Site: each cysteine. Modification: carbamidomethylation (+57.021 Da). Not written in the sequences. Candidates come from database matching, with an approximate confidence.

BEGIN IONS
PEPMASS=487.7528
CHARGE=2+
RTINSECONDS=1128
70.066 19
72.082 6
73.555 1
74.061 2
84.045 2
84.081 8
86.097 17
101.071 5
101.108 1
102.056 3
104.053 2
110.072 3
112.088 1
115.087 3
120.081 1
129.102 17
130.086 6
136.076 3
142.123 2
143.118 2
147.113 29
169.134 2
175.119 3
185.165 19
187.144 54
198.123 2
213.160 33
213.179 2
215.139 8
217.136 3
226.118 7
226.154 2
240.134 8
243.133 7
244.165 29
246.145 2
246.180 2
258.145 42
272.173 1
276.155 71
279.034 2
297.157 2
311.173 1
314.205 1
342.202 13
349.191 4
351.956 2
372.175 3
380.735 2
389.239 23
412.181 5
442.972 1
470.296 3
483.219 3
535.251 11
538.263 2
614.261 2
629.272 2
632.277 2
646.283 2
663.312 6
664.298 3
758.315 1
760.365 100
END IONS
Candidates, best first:
* TIPQADAMK	very high
Modified residues: none | Molecular formula: C41H71N11O14S | Theoretical neutral mass: 973.4903 Da | Explained intensity: 51% | Backbone bonds with an ion: 5 of 8 | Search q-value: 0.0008
Annotated peaks:
y1	147.113
y3	349.191
y5	535.251
y6	663.312
y7	760.365
b2	215.139
y1-18	129.102
y1-17	130.086
y6-17	646.283
y7-17^2+	372.175
a1	74.061
a2	187.144
internal PQ-28	198.123
internal PQ	226.118
internal PQA	297.157
internal PQAD	412.181
internal PQADA	483.219
internal PQADAM	614.261
immonium P	70.066
immonium Q-17	84.045
immonium K-17	84.081
immonium L/I	86.097
immonium Q	101.071
immonium K	101.108
immonium M	104.053

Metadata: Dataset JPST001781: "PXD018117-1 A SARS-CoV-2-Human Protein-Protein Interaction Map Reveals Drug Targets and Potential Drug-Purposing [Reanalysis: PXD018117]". Proteolytic enzyme: trypsin. The spectra were recorded on Q Exactive Plus.